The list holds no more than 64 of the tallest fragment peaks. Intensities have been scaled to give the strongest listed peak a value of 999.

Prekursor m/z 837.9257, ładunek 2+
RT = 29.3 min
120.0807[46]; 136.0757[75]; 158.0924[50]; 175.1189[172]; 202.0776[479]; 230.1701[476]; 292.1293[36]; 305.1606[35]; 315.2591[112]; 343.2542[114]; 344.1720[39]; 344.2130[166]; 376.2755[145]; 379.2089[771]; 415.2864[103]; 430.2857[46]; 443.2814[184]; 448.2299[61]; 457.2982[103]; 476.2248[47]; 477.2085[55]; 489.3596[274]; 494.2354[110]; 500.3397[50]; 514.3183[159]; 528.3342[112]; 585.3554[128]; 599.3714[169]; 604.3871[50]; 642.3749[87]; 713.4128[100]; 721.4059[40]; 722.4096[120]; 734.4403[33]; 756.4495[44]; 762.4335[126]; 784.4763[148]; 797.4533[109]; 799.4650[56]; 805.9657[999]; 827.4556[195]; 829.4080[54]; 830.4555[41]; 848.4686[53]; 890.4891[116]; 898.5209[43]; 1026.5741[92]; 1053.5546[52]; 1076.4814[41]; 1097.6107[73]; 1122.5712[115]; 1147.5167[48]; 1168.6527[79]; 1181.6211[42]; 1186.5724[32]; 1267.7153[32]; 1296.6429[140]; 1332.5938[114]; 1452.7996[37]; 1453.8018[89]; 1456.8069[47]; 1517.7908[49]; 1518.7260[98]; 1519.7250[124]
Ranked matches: {"[+229.1629]-LNAAYQYQN[+0.9840]GFR": 0.99}
Molecular formula: C73[13C]4H112N19[15N]O22
Residues the ladder does not order: G10-F11
Fragment matches:
120.0807[46] (imm. F); 136.0757[75] (imm. Y); 158.0924[50] (y1-NH3); 175.1189[172] (y1); 202.0776[479] (none); 230.1701[476] (intact tag); 292.1293[36] (none); 305.1606[35] (y2-NH3); 315.2591[112] (a1); 343.2542[114] (b1); 344.1720[39] (none); 344.2130[166] (none); 376.2755[145] (none); 379.2089[771] (y3); 415.2864[103] (none); 430.2857[46] (none); 443.2814[184] (none); 448.2299[61] (none); 457.2982[103] (b2); 476.2248[47] (y4-H2O); 477.2085[55] (y4-NH3); 489.3596[274] (none); 494.2354[110] (y4); 500.3397[50] (a3); 514.3183[159] (none); 528.3342[112] (b3); 585.3554[128] (none); 599.3714[169] (b4); 604.3871[50] (none); 642.3749[87] (none); 713.4128[100] (none); 721.4059[40] (none); 722.4096[120] (none); 734.4403[33] (a5); 756.4495[44] (none); 762.4335[126] (b5); 784.4763[148] (none); 797.4533[109] (none); 799.4650[56] (none); 805.9657[999] (none); 827.4556[195] (none); 829.4080[54] (precursor-NH3²⁺); 830.4555[41] (none); 848.4686[53] (none); 890.4891[116] (b6); 898.5209[43] (none); 1026.5741[92] (none); 1053.5546[52] (b7); 1076.4814[41] (y8); 1097.6107[73] (none); 1122.5712[115] (none); 1147.5167[48] (y9); 1168.6527[79] (none); 1181.6211[42] (b8); 1186.5724[32] (none); 1267.7153[32] (none); 1296.6429[140] (b9); 1332.5938[114] (y11); 1452.7996[37] (none); 1453.8018[89] (none); 1456.8069[47] (none); 1517.7908[49] (none); 1518.7260[98] (none); 1519.7250[124] (none)

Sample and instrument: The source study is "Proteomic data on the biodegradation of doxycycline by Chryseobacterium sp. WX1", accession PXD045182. The sample material stems from Chryseobacterium sp. P567. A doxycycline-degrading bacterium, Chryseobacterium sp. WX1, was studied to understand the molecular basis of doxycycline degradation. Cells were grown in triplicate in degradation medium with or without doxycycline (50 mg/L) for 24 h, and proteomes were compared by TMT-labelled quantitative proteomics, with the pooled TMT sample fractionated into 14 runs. Sample conditions: strain: WX1; material: cells; time: 24 h; medium: doxycycline degradation medium. Proteolytic enzyme: trypsin. The mass spectrometer used was Orbitrap Exploris 480, with HCD as the fragmentation method.